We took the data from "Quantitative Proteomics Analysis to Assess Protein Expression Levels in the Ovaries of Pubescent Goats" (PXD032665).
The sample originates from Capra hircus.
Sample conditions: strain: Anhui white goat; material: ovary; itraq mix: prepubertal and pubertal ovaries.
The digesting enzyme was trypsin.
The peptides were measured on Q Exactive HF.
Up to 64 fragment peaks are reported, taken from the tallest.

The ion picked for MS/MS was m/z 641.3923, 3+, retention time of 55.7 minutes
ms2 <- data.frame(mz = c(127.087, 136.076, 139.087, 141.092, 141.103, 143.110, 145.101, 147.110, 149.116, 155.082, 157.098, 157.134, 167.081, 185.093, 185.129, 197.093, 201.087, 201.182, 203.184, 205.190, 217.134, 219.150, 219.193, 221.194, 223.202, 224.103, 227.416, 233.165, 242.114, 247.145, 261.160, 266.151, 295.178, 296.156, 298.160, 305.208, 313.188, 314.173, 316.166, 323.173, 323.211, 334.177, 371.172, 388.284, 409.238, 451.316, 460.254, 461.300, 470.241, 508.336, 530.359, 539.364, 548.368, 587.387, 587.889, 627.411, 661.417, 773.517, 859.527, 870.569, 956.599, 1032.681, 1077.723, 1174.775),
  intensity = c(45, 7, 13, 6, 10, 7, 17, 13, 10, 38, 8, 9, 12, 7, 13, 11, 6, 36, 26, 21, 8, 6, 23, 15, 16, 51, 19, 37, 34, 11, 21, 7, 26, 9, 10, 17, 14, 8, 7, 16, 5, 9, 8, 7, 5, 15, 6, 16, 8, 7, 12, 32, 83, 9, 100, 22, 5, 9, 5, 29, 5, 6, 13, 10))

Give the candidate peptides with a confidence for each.
GPSVFIFPPK(+304.21)PK(+304.21)
How sure: 99%

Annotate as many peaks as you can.
| m/z | ion |
|---|---|
| 127.087 | a2 |
| 155.082 | b2 |
| 157.098 | internal-PS-CO |
| 167.081 | internal-PS-H2O |
| 185.093 | internal-PS |
| 219.150 | internal-VF-CO |
| 224.103 | b3-H2O |
| 233.165 | internal-FI-CO |
| 242.114 | b3 |
| 247.145 | internal-VF |
| 261.160 | internal-FI |
| 316.166 | internal-SVF-H2O |
| 323.173 | b4-H2O |
| 334.177 | internal-SVF |
| 451.316 | y1 |
| 470.241 | b5-H2O |
| 530.359 | y2-H2O |
| 539.364 | y4++ |
| 548.368 | y2 |
| 587.889 | y5++ |
| 627.411 | internal-PPK(+304.21) |
| 661.417 | y6++ |
| 1077.723 | y4 |
| 1174.775 | y5 |

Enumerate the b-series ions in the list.
b2 and b3.

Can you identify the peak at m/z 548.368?
What appears at m/z 548.368 is y2, namely the last 2 residues (PK), charge 1+.